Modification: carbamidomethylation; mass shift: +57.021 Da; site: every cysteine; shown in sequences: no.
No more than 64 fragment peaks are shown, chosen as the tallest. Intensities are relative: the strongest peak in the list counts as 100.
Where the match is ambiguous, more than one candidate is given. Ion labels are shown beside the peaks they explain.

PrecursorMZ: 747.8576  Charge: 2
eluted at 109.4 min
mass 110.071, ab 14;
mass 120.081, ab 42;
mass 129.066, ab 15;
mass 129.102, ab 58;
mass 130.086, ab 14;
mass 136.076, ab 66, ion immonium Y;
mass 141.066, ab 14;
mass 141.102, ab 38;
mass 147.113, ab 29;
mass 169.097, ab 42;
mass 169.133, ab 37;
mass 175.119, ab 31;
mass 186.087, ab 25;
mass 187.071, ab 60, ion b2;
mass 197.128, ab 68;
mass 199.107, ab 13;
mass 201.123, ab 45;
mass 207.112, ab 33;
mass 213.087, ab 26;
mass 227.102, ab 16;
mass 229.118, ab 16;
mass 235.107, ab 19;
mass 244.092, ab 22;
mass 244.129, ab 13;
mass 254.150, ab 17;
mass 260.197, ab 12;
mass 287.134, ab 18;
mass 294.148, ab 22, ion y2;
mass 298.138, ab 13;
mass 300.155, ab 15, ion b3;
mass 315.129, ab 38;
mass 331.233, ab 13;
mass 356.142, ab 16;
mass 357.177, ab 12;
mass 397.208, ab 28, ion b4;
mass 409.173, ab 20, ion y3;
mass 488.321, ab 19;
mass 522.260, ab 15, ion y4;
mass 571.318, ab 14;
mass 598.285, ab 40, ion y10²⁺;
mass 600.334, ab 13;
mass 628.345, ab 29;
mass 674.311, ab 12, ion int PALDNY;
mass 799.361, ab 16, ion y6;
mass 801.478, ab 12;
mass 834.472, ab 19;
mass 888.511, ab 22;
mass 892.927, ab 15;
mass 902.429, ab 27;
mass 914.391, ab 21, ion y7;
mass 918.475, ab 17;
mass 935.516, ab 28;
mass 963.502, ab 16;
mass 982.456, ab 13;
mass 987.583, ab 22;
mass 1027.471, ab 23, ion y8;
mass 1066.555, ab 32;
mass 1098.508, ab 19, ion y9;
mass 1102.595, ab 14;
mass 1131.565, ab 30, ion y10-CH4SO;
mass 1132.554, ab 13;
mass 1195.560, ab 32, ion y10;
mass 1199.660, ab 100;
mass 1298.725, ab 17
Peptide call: EGIPALDNYLDKM[+15.9949] (prob. 0.99)
Formula: C65H103N15O23S
Theoretical neutral mass: 1493.7072 Da
Cleavages seen: 9 of 12
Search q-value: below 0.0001
Source protein: EEF2 (MEDL_35981, A0A8S3SN06)
Residues: 220-232
Precursor neutral mass: 1493.701 Da
Residues whose order the peaks leave open: E1-G2, N8-Y9, K12-M13

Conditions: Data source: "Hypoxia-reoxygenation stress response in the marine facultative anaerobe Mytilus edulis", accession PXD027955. Sample: Mytilus edulis. Experimental condition: material: digestive gland mitochondria; extract: phosphoprotein enrichment; treatment: normoxic control. The proteins were cleaved with trypsin. The peptides were measured on Q Exactive.